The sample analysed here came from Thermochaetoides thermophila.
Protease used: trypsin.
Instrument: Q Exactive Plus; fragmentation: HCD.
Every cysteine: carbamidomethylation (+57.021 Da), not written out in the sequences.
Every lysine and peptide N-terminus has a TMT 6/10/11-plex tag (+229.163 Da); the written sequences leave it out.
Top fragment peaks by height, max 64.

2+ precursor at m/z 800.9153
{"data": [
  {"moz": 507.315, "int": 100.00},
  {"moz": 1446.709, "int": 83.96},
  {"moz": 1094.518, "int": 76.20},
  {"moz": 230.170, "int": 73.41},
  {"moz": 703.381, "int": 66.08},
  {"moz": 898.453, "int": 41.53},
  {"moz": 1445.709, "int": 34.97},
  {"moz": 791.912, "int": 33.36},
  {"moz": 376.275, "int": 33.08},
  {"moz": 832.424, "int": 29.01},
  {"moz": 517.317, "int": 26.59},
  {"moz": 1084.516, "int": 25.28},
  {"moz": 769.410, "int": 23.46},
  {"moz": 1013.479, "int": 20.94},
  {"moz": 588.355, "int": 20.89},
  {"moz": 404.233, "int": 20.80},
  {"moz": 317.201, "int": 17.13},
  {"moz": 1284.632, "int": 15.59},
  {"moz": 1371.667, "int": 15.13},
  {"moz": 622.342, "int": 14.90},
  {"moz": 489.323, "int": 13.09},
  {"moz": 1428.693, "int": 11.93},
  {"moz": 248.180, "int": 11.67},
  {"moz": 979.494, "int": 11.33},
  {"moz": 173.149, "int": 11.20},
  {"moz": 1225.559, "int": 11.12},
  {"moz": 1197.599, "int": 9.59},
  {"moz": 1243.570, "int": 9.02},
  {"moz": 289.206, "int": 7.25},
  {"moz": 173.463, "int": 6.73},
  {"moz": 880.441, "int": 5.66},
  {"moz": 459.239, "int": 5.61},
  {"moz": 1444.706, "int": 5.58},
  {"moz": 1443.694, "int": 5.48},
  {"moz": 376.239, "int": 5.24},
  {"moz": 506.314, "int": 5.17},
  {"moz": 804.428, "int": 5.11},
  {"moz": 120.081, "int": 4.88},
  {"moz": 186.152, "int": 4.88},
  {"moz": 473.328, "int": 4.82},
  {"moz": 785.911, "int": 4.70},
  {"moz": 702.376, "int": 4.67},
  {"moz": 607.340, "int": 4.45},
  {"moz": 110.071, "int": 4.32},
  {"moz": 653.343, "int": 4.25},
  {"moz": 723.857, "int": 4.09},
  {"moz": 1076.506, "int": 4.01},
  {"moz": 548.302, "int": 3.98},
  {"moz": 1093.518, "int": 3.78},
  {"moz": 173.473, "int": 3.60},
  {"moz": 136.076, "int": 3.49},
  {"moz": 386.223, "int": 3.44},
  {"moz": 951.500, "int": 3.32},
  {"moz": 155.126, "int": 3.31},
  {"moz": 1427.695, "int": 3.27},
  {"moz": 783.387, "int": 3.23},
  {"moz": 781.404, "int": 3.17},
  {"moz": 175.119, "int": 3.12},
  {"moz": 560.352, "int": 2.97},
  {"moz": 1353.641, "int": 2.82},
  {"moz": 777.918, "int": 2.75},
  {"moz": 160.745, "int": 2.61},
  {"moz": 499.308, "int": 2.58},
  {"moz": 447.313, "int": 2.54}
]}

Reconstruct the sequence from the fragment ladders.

Precursor: m/z 800.9153; charge: 2+; neutral mass: 1599.816 Da.

Reading from the C-terminal end, the y series starts at water plus a proton (19.018):
y1 376.275: +357.257 = K(+229.16)
y2 507.315: +131.040 = M
y3 622.342: +115.027 = D
y4 769.410: +147.068 = F
y5 898.453: +129.043 = E
y6 1013.479: +115.026 = D
y7 1084.516: +71.037 = A
y8 1197.599: +113.083 = L/I
y9 1284.632: +87.033 = S
Remaining mass between the last y ion and MH+: 316.19 = S with the terminal +229.16

Starting from a proton (1.007), the b series reads from the N-terminus:
b1 317.201: +316.194 = S with the terminal +229.16
b2 404.233: +87.032 = S
b3 517.317: +113.084 = L/I
b4 588.355: +71.038 = A
b5 703.381: +115.026 = D
b6 832.424: +129.043 = E
b7 979.494: +147.070 = F
b8 1094.518: +115.024 = D
b9 1225.559: +131.041 = M
Delta (MH+ - H2O - last b): 357.25 = K(+229.16)

The matching peptide is SSLADEFDMK; 1599.822 Da is its calculated mass. The steps do not tell L from I, so the letters chosen there are not shown by the ladders.

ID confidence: 99%
Annotation: y2 (507.315), b8 (1094.518), tag ion (230.170), b5 (703.381), y5 (898.453), p-H2O(2+) (791.912), y1 (376.275), b6 (832.424), b3 (517.317), y7 (1084.516), y4 (769.410), y6 (1013.479), b4 (588.355), b2 (404.233), b1 (317.201), y9 (1284.632), y3 (622.342), a3 (489.323), b7 (979.494), b9 (1225.559), y8 (1197.599), a1 (289.206), y5-H2O (880.441), a2 (376.239), a6 (804.428), immonium F (120.081), b8-H2O (1076.506), b2-H2O (386.223), a7 (951.500), b3-H2O (499.308)